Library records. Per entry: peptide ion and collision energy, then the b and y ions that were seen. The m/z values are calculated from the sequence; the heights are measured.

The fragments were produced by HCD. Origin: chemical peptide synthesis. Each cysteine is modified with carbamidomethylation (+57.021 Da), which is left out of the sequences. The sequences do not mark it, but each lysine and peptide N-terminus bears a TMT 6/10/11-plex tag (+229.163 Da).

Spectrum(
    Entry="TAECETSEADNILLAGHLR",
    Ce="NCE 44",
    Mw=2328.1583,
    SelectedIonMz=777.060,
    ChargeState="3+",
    mz=[175.119,277.164,288.203,331.218,402.255,425.262,482.283,531.298,553.320,666.405,691.328,779.489,820.371,892.573,921.419,1006.616,1008.451,1121.643,1137.493,1192.680,1208.530,1323.557],
    I=[50,2,10,39,44,7,23,100,30,36,55,43,60,7,24,10,11,5,8,3,4,7],
    assignment=["y1","y5²⁺","y2","b1","b2","y3","y4","b3","y5","y6","b4","y7","b5","y8","b6","y9","b7","y10","b8","y11","b9","b10"]
)

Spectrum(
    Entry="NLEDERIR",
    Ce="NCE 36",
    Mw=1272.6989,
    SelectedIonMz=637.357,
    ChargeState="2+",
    mz=[175.119,288.203,344.213,444.304,457.297,465.754,493.759,550.301,573.347,586.340,688.374,701.367,817.416,830.409,930.500,986.510],
    I=[23,12,20,15,10,2,19,14,40,19,8,100,3,14,4,10],
    assignment=["y1","y2","b1","y3","b2","y7²⁺","b6²⁺","b7²⁺","y4","b3","y5","b4","y6","b5","y7","b6"]
)

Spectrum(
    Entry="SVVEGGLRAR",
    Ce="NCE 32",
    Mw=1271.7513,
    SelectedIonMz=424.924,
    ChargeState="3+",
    mz=[175.119,246.156,286.685,315.196,317.202,379.717,402.257,416.271,429.251,478.785,514.309,515.341,549.827,629.384,644.382,701.403,758.427,857.495,871.509],
    I=[19,10,3,100,13,4,3,79,12,13,12,59,8,11,37,6,18,6,2],
    assignment=["y1","y2","y5²⁺","y6²⁺","b1","y7²⁺","y3","b2","y8²⁺","y9²⁺","b8²⁺","y4","b9²⁺","y6","b4","b5","y7","y8","b7"]
)

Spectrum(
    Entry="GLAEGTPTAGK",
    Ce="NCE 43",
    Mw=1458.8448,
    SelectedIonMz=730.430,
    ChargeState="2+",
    mz=[287.192,376.276,400.276,433.297,471.313,504.334,600.355,605.382,657.377,702.435,758.425,803.482,860.504,956.525,989.547,1060.584,1084.584],
    I=[96,44,93,61,63,42,62,15,54,100,45,7,16,9,9,6,3],
    assignment=["b1","y1","b2","y2","b3","y3","b4","y4","b5","y5","b6","y6","y7","b8","y8","y9","b10"]
)

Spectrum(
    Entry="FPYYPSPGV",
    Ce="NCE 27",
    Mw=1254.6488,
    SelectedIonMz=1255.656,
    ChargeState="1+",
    mz=[272.160,359.193,377.239,456.245,474.291,619.309,637.355,800.418,879.425,897.471,984.503,1138.577],
    I=[16,2,29,25,3,11,23,100,34,3,23,2],
    assignment=["y3","y4","b1","y5","b2","y6","b3","b4","y8","b5","b6","b8"]
)

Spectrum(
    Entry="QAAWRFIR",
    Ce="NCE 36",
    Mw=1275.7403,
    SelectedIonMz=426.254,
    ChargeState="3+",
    mz=[120.081,175.119,218.139,288.203,296.190,358.229,421.745,424.748,429.266,435.271,460.267,495.280,500.303,551.822,686.382,777.452,919.526],
    I=[32,100,1,19,3,50,47,6,72,48,17,17,66,14,10,3,7],
    assignment=["Imm-F","y1","y3²⁺","y2","y4²⁺","b1","b5²⁺","y6²⁺","b2","y3","y7²⁺","b6²⁺","b3","b7²⁺","b4","y5","y7"]
)

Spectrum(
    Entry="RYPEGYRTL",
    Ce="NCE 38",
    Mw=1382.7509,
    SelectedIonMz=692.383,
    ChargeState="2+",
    mz=[132.102,233.150,386.271,388.219,389.251,416.729,498.261,549.335,552.314,576.312,609.336,626.835,738.378,775.430,832.451,835.431,995.515,998.494],
    I=[7,23,100,20,7,7,10,17,3,73,87,23,7,50,7,53,13,53],
    assignment=["y1","y2","b1","b4²⁺","y3","b5²⁺","b6²⁺","b2","y4","b7²⁺","y5","b8²⁺","y6","b4","b5","y7","b6","y8"]
)

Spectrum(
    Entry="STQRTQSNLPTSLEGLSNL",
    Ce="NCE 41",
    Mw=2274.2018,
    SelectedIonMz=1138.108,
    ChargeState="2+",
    mz=[246.145,317.202,546.308,623.341,671.867,702.410,722.391,765.907,803.457,822.449,886.971,915.481,1018.548,1132.591,1245.675],
    I=[12,30,25,100,54,23,89,86,16,32,75,37,20,77,46],
    assignment=["y2","b1","b3","b9²⁺","b10²⁺","b4","b11²⁺","b12²⁺","b5","b13²⁺","b14²⁺","b15²⁺","b7","b8","b9"]
)

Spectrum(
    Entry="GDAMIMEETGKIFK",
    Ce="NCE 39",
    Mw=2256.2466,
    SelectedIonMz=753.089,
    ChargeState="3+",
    mz=[287.192,376.276,402.219,473.256,497.347,523.344,525.857,576.381,604.296,636.428,640.903,705.424,717.380,770.944,811.420,827.486,848.421,867.962,893.006,928.525,941.496,977.463,1106.506,1151.755,1207.554,1264.575,1280.798,1409.840,1540.881],
    I=[14,65,100,39,9,63,26,42,73,34,27,12,55,26,41,14,21,16,8,19,8,19,13,7,3,3,5,4,5],
    assignment=["b1","y1","b2","b3","y4²⁺","y2","y5²⁺","y6²⁺","b4","y3","y7²⁺","y8²⁺","b5","y9²⁺","b11²⁺","y10²⁺","b6","b12²⁺","y11²⁺","y12²⁺","b13²⁺","b7","b8","y6","b9","b10","y7","y8","y9"]
)